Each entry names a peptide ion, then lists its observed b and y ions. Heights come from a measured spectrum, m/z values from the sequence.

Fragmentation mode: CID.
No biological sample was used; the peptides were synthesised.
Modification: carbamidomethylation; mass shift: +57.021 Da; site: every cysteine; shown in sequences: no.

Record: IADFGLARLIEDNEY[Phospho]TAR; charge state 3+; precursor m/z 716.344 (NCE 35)
246.156 30 y2
300.155 240 b3
347.204 50 y3
360.142 20 y5^2
417.163 60 y6^2
422.737 120 b8^2
447.224 70 b4
474.677 80 y7^2
479.279 230 b9^2
504.245 90 b5
535.821 260 b10^2
539.198 130 y8^2
590.233 340 y4
595.740 170 y9^2
600.343 240 b11^2
617.329 210 b6
652.282 160 y10^2
657.856 290 b12^2
688.366 460 b7
719.276 20 y5
730.332 170 y11^2
765.851 769 y12^2
779.399 360 b14^2
822.393 300 y13^2
833.319 150 y6
844.468 200 b8
850.904 979 y14^2
900.914 10 b15^2
924.438 619 y15^2
948.346 260 y7
951.438 100 b16^2
957.552 220 b9
981.951 999 y16^2
986.956 40 b17^2
1017.470 450 y17^2
1070.636 180 b10
1077.388 180 y8
1190.473 70 y9
1199.678 50 b11
1303.557 20 y10
1314.705 40 b12
1428.748 10 b13

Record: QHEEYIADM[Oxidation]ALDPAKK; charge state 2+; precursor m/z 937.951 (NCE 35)
346.245 87 y3
443.298 652 y4
538.276 43 y10^2
558.325 87 y5
567.232 43 b9^2
602.751 43 b10^2
671.409 43 y6
676.350 999 y12^2
687.273 87 b5
716.806 43 b12^2
740.871 87 y13^2
742.446 87 y7
765.332 43 b13^2
800.357 130 b6
805.393 261 y14^2
864.898 87 b15^2
871.394 130 b7
873.922 825 y15^2
889.481 304 y8
986.421 87 b8
1004.508 87 y9
1075.545 217 y10
1133.457 43 b9
1188.629 87 y11
1317.578 43 b11
1351.693 174 y12
1432.605 217 b12
1600.695 43 b14
1609.778 43 y14

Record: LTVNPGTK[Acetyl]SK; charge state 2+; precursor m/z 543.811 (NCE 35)
215.139 120 b2
234.145 40 y2
314.207 20 b3
330.190 60 y6^2
387.211 40 y7^2
404.250 40 y3
428.250 290 b4
436.745 210 y8^2
470.759 20 b9^2
487.269 80 y9^2
505.298 40 y4
525.303 80 b5
562.320 50 y5
659.372 999 y6
773.415 539 y7
853.478 20 b8
872.484 360 y8
940.510 20 b9
973.531 20 y9

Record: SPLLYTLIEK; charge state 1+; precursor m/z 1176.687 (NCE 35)
389.239 79 y3
411.260 184 b4
574.324 342 b5
603.371 683 y5
675.371 552 b6
766.435 605 y6
788.455 894 b7
879.519 473 y7
901.539 999 b8
992.603 237 y8
1030.582 736 b9
1089.655 184 y9

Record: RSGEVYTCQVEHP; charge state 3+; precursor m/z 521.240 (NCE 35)
215.606 24 b4^2
244.140 24 b2
253.130 131 y2
305.153 12 y5^2
346.672 59 b6^2
382.172 190 y3
385.169 166 y6^2
397.196 214 b7^2
430.204 83 b4
435.692 999 y7^2
477.211 761 b8^2
481.241 166 y4
529.273 166 b5
541.240 119 b9^2
566.758 12 y9^2
590.774 297 b10^2
609.299 155 y5
631.280 24 y10^2
655.296 595 b11^2
659.790 59 y11^2
692.336 202 b6
703.306 12 y12^2
723.825 666 b12^2
769.330 262 y6
793.384 59 b7
870.377 321 y7

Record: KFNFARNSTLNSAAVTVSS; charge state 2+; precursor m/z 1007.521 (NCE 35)
492.266 22 y5
537.282 11 b4
563.304 22 y6
590.317 22 b10^2
608.319 33 b5
634.341 22 y7
647.339 33 b11^2
690.855 22 b12^2
703.865 33 y14^2
721.373 33 y8
726.373 78 b13^2
739.384 44 y15^2
761.892 322 b14^2
764.420 67 b6
811.426 966 b15^2
812.918 44 y16^2
835.416 67 y9
861.950 422 b16^2
869.940 22 y17^2
878.463 100 b7
911.484 999 b17^2
943.474 67 y18^2
948.500 22 y10
955.000 611 b18^2
965.495 67 b8
1049.547 22 y11
1066.543 55 b9
1136.579 22 y12
1179.627 166 b10
1250.622 11 y13
1293.670 122 b11
1380.702 67 b12
1406.723 33 y14
1451.739 144 b13
1477.760 22 y15
1522.776 111 b14
1621.844 78 b15
1738.872 22 y17

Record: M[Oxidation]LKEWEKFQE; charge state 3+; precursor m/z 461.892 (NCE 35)
148.060 135 y1
259.636 96 b4^2
261.127 96 b2
276.119 38 y2
352.675 135 b5^2
389.222 19 b3
417.197 250 b6^2
423.187 77 y3
433.706 77 y6^2
481.244 38 b7^2
518.264 38 b4
551.282 115 y4
554.778 77 b8^2
562.275 115 y8^2
618.817 999 y9^2
680.325 58 y5
704.344 58 b5
833.386 38 b6

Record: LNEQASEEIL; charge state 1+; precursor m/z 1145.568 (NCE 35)
485.235 30 b4
556.273 80 b5
590.303 20 y5
643.305 60 b6
661.340 20 y6
772.347 100 b7
789.399 30 y7
901.390 370 b8
918.441 30 y8
1014.474 999 b9

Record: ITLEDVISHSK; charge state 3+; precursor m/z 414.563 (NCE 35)
215.139 150 b2
229.622 10 y4^2
371.204 10 y3
393.211 20 y7^2
457.266 10 b4
458.236 140 y4
514.275 999 y9^2
564.798 380 y10^2
571.320 50 y5
572.293 60 b5
671.361 40 b6
785.415 20 y7

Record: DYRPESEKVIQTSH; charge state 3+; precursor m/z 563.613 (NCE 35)
243.109 105 y2
342.687 53 y6^2
344.156 210 y3
374.667 105 b6^2
406.735 210 y7^2
435.199 316 b3
439.188 53 b7^2
471.256 158 y8^2
472.215 368 y4
503.235 210 b8^2
514.772 316 y9^2
532.251 473 b4
552.770 526 b9^2
579.293 105 y10^2
585.299 999 y5
609.312 158 b10^2
627.820 263 y11^2
661.294 368 b5
673.341 210 b11^2
684.367 789 y6
705.870 105 y12^2
723.865 158 b12^2
748.326 158 b6
767.381 473 b13^2
812.462 105 y7
877.369 631 b7
1005.464 263 b8

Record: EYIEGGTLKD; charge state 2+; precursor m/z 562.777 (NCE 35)
262.140 220 y2
267.150 20 y5^2
293.113 140 b2
360.182 330 y7^2
375.224 130 y3
406.197 80 b3
416.724 250 y8^2
476.271 110 y4
496.258 230 b9^2
498.256 40 y9^2
533.293 150 y5
535.240 130 b4
590.314 999 y6
649.283 20 b6
719.357 729 y7
750.330 20 b7
832.441 290 y8
863.415 220 b8
991.509 40 b9
995.504 10 y9